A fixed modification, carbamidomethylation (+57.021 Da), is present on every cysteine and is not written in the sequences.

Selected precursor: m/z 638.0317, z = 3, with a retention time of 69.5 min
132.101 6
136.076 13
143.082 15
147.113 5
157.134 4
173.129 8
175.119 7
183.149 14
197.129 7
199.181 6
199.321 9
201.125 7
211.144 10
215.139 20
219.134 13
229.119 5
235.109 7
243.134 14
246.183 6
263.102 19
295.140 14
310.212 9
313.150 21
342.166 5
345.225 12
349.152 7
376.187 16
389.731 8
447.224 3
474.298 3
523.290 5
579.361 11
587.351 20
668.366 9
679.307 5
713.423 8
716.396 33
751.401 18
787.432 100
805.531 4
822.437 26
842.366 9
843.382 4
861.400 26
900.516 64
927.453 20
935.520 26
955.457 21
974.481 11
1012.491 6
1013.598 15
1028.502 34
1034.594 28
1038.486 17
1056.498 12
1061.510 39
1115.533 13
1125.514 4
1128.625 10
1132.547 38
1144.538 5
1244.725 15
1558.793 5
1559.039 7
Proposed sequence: ELLPSQPIVLANYVEVK
Certainty: 99%
Other possibilities: -
PTMs: none
Calculated monoisotopic mass: 1911.0717 Da
Bonds covered: 9 of 16
Neutral mass: 1911.073 Da
Stretches of unproven order: E1-L2, L3-Q6, P7-I8, N12-Y13, V14-E15
Annotated peaks: Imm-Y 136.076; y1 147.113; a2 215.139; b2 243.134; y2 246.183; y4 474.298; b6 668.366; y6 751.401; y7 822.437; y8 935.520; y9 1034.594; y11 1244.725

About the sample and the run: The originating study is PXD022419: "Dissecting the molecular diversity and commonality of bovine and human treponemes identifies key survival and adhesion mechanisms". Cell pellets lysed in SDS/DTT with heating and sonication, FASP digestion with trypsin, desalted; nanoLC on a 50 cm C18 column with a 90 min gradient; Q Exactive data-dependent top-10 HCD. Experimental condition: organism: Treponema phagedenis; material: cell pellet. The proteins had been digested by trypsin. Instrument = Q Exactive.